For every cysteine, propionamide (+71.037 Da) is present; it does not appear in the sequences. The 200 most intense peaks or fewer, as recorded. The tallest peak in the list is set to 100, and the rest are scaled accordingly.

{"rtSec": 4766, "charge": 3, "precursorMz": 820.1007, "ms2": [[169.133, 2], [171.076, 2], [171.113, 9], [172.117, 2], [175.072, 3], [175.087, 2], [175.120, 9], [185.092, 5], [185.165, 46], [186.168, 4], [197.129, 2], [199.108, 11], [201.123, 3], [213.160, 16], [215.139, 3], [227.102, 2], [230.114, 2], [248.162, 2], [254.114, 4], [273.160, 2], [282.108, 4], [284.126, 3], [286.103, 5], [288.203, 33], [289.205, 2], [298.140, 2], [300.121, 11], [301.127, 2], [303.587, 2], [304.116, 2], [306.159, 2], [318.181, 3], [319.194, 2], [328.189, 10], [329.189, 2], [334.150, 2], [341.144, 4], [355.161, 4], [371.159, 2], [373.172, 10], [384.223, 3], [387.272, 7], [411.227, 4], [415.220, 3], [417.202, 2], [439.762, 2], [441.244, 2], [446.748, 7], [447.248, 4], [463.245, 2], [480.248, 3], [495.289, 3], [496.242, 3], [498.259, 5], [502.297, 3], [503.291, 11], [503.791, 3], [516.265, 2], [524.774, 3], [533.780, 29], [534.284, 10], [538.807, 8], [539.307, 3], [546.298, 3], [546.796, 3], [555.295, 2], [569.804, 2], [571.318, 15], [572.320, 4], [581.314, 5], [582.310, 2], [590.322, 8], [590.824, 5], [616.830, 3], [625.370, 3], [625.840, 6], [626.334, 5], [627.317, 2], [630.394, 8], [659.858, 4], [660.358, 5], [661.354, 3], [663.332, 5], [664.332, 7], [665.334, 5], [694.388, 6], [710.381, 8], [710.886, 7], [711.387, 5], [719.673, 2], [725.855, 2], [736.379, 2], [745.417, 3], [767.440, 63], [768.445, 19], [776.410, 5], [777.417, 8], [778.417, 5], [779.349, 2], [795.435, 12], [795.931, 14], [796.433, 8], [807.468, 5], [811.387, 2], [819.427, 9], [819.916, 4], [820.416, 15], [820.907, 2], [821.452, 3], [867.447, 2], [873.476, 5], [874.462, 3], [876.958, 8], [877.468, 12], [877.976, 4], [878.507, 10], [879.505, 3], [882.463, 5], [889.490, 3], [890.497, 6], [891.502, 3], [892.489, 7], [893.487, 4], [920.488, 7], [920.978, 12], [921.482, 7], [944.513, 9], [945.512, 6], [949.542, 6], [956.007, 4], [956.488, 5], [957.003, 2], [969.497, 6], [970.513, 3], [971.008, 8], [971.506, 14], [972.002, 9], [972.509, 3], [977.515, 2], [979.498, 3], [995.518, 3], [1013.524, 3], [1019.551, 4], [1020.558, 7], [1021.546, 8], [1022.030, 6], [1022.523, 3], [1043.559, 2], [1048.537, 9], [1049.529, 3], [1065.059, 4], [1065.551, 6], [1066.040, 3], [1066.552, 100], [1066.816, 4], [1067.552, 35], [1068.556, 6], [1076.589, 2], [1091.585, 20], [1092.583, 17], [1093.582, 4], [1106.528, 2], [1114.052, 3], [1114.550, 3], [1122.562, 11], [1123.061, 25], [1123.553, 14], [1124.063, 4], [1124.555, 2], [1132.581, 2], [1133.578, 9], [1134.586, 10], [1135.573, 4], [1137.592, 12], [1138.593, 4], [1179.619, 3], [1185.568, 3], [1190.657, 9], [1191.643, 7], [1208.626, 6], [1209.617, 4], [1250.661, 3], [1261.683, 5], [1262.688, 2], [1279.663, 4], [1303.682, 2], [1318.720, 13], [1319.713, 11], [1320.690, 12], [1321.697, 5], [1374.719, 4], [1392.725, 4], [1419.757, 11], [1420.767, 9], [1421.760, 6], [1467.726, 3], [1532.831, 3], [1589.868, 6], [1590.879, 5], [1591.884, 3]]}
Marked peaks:
b13 1066.552
y7 767.440
b13 isotope 1067.552
y2 288.203
y10++ 533.780
y7 isotope 768.445
y5 571.318
y11 1137.592
PSD internal 300.121
b4 373.172
y10++ isotope 534.284
y1 175.120
b13-H2O 1048.537
b13 2nd isotope 1068.556
y12 1208.626
y9 969.497
y8 882.463
y5 isotope 572.320
PSD-H2O internal 282.108
y13 1279.663
b4-H2O 355.161
y11 isotope 1138.593
b17-H2O 1374.719
b3-H2O 254.114
PGVGAL internal 495.289
PVPAD internal 480.248
PSDPV internal 496.242
b12 995.518
y7++ 384.223
y10-H2O++ 524.774
b2 175.072
PAD internal 284.126
b15 1250.661
y23++ 1043.559
y2 isotope 289.205
b12-H2O 977.515
APSD internal 371.159
b16-H2O 1303.682
PSD internal isotope 301.127
b10 867.447
Matches:
1) SSPTPGVGALGAALAAAPSDPVPADLR - 99%
Modified residues: none
Chemical formula: C107H176N30O36
Explained intensity: 33%
Bond coverage: 15 of 26
Protein match: long-chain-fatty-acid--CoA ligase (SLC27A5, A6QM10)
Location: 255-281
Protein's organism: Bos taurus
Measured neutral mass: 2457.280 Da

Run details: The biological material was derived from Bos taurus. The sample: strain: German Holstein; material: kidney cortex and medulla; medium: total mixed ration, 15% crude protein. The sample was digested using trypsin. Instrument of acquisition: Q Exactive HF.